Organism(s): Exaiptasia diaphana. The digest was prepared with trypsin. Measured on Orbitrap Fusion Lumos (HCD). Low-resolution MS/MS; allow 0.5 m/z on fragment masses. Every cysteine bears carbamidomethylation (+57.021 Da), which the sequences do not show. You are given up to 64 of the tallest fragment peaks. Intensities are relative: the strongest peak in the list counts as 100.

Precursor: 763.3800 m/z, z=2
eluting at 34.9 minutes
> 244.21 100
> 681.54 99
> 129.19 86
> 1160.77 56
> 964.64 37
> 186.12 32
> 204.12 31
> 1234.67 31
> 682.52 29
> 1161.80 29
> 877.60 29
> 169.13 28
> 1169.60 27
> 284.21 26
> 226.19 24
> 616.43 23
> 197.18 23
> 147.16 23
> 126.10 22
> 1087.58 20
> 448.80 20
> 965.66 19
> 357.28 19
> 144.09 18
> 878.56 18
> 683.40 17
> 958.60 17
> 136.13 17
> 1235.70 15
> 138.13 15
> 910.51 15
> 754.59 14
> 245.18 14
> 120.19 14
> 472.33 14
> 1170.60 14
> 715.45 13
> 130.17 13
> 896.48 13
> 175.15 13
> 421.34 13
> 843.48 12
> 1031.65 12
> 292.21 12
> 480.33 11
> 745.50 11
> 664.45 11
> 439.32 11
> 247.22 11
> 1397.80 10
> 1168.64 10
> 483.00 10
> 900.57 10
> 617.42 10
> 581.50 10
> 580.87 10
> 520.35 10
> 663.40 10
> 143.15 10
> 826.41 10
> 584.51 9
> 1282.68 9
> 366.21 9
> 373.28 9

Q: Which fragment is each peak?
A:
ion	m/z
y1+	147.16
y2+	244.21
y3+	357.28
y4+	472.33
y6+	616.43
y7+	715.45
y8+	843.48
y9+	958.60
y10+	1087.58
y11+	1234.67
y12+	1397.80
b2+	292.21
b3+	439.32
b5+	683.40
b7+	910.51
b10+	1169.60
b11+	1282.68
y1-H2O+	129.19
y2-H2O+	226.19
b3-H2O+	421.34
b12-H2O++	681.54
precursor-H2O++	754.59
imm(F)	120.19
imm(Y)	136.13
y6+ 13C	617.42
b10+ 13C	1170.60
y11+ 13C	1235.70

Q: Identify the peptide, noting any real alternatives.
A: KYFEDQVGSDLPK
Estimated probability: 99%

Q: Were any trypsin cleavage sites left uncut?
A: 1 found, after K1.

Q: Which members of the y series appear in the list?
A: y1, y2, y3, y4, y6, y7, y8, y9, y10, y11 and y12.

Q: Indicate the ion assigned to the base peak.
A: The peak at m/z 244.21 is y2+: the last 2 residues (PK), charge 1+.

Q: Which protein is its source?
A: phosphoenolpyruvate carboxykinase (GTP) (A0A913X244), residues 617 to 629; the same sequence is also encoded elsewhere (other genes: 1).